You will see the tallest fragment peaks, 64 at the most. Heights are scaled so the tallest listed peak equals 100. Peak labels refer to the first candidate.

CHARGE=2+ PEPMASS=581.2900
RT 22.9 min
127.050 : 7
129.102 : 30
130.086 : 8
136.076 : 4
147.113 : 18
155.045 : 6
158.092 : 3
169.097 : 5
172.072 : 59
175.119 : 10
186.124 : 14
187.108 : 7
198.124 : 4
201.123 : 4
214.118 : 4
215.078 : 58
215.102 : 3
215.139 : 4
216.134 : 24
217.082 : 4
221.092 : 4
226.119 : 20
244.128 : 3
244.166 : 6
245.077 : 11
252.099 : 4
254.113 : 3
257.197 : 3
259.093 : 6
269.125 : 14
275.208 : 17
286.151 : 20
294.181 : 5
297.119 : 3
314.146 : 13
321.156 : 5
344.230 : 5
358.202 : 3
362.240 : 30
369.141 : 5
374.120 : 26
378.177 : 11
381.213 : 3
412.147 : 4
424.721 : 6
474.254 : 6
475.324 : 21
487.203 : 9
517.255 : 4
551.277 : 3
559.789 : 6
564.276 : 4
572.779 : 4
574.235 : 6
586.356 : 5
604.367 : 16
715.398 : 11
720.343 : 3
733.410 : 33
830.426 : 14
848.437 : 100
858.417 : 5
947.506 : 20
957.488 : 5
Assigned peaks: y1-H2O+ 129.102; y1-NH3+ 130.086; y1+ 147.113; internal NV-CO 186.124; internal VD-CO 187.108; internal SK-H2O 198.124; internal LS 201.123; internal NV 214.118; b2+ 215.078; internal VD 215.102; internal SK 216.134; internal DE-CO 217.082; internal DE 245.077; y2-H2O+ 257.197; internal EE 259.093; y2+ 275.208; a3+ 286.151; b3-NH3+ 297.119; b3+ 314.146; y3-H2O+ 344.230; y6-H2O++ 358.202; y3+ 362.240; internal DEE 374.120; b4-NH3+ 412.147; y7++ 424.721; y8++ 474.254; y4+ 475.324; internal DEEL 487.203; prec-NH3++ 572.779; y5-H2O+ 586.356; y5+ 604.367; y6-H2O+ 715.398; y6+ 733.410; y7-H2O+ 830.426; y7+ 848.437; y8+ 947.506
Peptide candidates:
1. (+43.01)-GNVDEELSKK [99%]
Source protein: Protein phosphatase inhibitor 2 (PPP1R2, P41236)
Residues: 34-43
Taxon: Homo sapiens

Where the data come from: The sample was sourced from Homo sapiens. Sample conditions: clinical group: histologically normal; time: adult; material: CD4+ T cells; extract: basic reversed-phase peptide fractionation; method: basic reversed-phase fractionation, LTQ Orbitrap Elite; fraction: 02. The proteins were cleaved with trypsin. Fragment ions were generated by HCD.